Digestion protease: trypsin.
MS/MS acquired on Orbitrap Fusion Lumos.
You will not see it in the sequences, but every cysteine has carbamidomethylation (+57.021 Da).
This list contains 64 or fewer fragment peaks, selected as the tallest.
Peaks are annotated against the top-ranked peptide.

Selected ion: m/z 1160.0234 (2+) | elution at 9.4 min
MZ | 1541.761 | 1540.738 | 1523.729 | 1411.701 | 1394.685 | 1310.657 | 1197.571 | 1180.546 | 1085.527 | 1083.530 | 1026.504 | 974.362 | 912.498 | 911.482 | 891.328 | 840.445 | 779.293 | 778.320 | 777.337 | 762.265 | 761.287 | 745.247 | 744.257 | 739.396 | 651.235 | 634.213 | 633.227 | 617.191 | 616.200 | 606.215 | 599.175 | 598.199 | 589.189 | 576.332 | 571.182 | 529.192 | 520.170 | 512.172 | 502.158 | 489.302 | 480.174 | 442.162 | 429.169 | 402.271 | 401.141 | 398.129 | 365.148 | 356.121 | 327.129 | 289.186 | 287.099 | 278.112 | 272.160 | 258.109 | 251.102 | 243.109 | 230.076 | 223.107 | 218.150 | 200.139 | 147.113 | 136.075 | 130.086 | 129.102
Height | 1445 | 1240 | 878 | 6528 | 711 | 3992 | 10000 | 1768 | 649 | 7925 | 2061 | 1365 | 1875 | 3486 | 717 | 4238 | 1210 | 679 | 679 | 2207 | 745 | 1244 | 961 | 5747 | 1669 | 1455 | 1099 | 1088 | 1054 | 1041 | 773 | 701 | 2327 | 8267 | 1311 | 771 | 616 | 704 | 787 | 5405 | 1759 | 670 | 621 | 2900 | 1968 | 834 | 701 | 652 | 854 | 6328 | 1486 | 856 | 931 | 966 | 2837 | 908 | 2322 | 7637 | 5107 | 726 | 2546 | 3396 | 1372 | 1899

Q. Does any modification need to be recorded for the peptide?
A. No, none.

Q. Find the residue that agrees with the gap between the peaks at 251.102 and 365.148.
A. The peaks are 114.046 apart, matching asparagine (N) with residue mass 114.043.

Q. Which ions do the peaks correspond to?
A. 1197.57 (y12), 576.33 (y6), 1083.53 (y11), 223.11 (a2), 1411.70 (y14), 289.19 (y3), 739.40 (y7), 489.30 (y5), 218.15 (y2), 840.45 (y8), 1310.66 (y13), 911.48 (y9), 136.08 (Imm-Y), 402.27 (y4), 251.10 (b2), 147.11 (y1), 230.08 (int ND), 762.27 (b7-17), 1026.50 (y10), 401.14 (int NDGN), 129.10 (y1-18), 1180.55 (y12-17), 480.17 (b4), 651.24 (b6), 287.10 (int NDG), 634.21 (b6-17), 130.09 (y1-17), 1540.74 (y15), 779.29 (b7), 633.23 (b6-18), 258.11 (int QE), 272.16 (y3-17), 243.11 (int NQ), 1523.73 (y15-17), 278.11 (int YN), 761.29 (b7-18), 200.14 (y2-18), 1394.69 (y14-17), 365.15 (b3), 429.17 (int GNQE), 520.17 (b5-17)

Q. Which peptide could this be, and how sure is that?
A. SYNDGNQETLNGDATYSSLAAK
Estimated confidence: 0.99

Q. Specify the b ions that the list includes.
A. b2, b3, b4, b6 and b7.